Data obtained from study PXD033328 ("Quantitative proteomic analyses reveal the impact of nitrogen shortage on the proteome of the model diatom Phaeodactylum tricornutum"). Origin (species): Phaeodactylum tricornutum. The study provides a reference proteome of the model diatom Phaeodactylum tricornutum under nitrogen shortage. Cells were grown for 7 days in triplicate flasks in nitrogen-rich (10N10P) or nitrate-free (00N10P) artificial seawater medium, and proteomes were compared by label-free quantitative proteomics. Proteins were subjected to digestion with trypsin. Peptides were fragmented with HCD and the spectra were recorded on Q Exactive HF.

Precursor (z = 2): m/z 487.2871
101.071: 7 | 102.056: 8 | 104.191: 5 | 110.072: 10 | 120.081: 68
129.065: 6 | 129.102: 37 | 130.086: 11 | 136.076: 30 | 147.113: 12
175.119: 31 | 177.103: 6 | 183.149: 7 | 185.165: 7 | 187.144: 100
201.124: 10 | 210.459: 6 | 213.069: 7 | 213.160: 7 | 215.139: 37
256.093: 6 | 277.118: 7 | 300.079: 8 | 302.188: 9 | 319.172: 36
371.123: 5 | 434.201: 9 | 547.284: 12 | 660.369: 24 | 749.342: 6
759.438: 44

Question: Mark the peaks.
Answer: {"y1 +R": 175.119, "y3 +GS": 319.172, "y4 +D": 434.201, "y5 +L": 547.284, "y6 +L": 660.369, "y7 +V": 759.438, "b2 +TI": 215.139, "a2": 187.144, "int. IV-CO": 185.165, "int. IV": 213.160}

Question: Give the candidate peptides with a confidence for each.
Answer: TIVLLDGSR (99%)

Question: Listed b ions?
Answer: b2.

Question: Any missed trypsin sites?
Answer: Zero.

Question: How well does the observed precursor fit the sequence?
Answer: The theoretical value, m/z 487.2875, yields a relative error of -0.8 ppm.

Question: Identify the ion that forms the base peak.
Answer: It is a2 at m/z 187.144: the first 2 residues (TI), charge 1+, minus CO.